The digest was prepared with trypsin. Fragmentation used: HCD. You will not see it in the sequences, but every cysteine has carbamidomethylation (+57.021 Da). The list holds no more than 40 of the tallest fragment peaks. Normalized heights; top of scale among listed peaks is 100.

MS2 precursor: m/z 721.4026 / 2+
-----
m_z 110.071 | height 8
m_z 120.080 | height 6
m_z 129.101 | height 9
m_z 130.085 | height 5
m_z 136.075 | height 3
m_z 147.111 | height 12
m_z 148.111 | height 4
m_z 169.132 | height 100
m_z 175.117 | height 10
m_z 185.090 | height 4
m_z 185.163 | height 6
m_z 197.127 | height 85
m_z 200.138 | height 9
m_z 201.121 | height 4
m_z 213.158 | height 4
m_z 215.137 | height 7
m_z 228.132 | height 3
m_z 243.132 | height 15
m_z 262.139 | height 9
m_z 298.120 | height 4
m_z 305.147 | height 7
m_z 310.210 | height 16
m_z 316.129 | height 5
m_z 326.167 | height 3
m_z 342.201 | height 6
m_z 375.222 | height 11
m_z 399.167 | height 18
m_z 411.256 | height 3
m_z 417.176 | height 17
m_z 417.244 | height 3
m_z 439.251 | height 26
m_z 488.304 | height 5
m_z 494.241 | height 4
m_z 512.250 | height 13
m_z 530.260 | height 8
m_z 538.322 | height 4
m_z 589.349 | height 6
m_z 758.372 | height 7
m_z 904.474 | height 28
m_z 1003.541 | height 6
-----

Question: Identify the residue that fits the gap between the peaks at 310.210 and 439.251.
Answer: Observed 129.041, residue mass 129.043, matched to glutamate (E).

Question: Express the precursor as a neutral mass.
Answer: In daltons, 1440.791, from (m/z − 1.00728) × 2.

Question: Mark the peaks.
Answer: 147.111 is y1 +K | 262.139 is y2 +D | 375.222 is y3 +L | 488.304 is y4 +I | 589.349 is y5 +T | 904.474 is y8 +PSM | 1003.541 is y9 +V | 197.127 is b2 +PV | 310.210 is b3 +I | 439.251 is b4 +E | 538.322 is b5 +V | 129.101 is y1-H2O | 130.085 is y1-NH3 | 169.132 is a2 | 411.256 is a4 | 185.090 is PS internal | 185.163 is VI-CO internal | 213.158 is VI internal | 215.137 is TI internal | 243.132 is IE internal | 298.120 is PSM-H2O internal | 316.129 is PSM internal | 326.167 is EVP internal | 342.201 is VIE internal | 417.176 is PSMT internal | 530.260 is PSMTI internal

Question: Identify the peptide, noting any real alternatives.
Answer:
1. PVIEVPSMTILDK - almost certain, 99%

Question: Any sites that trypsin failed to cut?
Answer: Count: 0.